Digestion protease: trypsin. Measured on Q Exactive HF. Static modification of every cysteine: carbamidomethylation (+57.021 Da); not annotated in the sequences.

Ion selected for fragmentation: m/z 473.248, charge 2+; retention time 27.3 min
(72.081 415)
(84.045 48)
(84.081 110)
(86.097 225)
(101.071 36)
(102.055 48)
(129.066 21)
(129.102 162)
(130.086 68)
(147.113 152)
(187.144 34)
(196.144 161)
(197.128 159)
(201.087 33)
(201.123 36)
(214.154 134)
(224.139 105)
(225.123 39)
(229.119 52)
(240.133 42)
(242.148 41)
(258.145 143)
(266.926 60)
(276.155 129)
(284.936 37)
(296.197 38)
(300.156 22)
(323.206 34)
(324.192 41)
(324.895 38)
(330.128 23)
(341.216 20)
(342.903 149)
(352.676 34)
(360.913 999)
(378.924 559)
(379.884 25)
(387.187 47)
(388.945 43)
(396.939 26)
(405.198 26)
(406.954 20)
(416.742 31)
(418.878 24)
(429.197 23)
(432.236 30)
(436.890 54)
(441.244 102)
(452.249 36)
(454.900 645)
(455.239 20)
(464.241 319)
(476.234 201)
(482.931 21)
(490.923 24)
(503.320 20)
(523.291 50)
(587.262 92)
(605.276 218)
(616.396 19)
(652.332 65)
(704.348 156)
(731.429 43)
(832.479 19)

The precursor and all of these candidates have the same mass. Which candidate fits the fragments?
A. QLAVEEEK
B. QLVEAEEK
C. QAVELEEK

Answer: B
b and y ions matched: 6 for A, 9 for B and 3 for C.

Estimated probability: 0.99
Peak assignments: 147.113 = y1, 276.155 = y2, 405.198 = y3, 476.234 = y4, 605.276 = y5, 704.348 = y6, 352.676 = y6^2, 242.148 = b2, 341.216 = b3, 129.102 = y1-H2O, 130.086 = y1-NH3, 258.145 = y2-H2O, 387.187 = y3-H2O, 587.262 = y5-H2O, 224.139 = b2-H2O, 225.123 = b2-NH3, 323.206 = b3-H2O, 324.192 = b3-NH3, 452.249 = b4-H2O, 523.291 = b5-H2O, 652.332 = b6-H2O, 101.071 = a1, 214.154 = a2, 464.241 = precursor-H2O^2, 201.087 = internal EA, 201.123 = internal VE-CO, 229.119 = internal VE, 300.156 = internal VEA, 330.128 = internal EAE, 429.197 = internal VEAE, 72.081 = imm(V), 84.045 = imm(E-H2O), 84.081 = imm(K-NH3), 86.097 = imm(L/I), 102.055 = imm(E)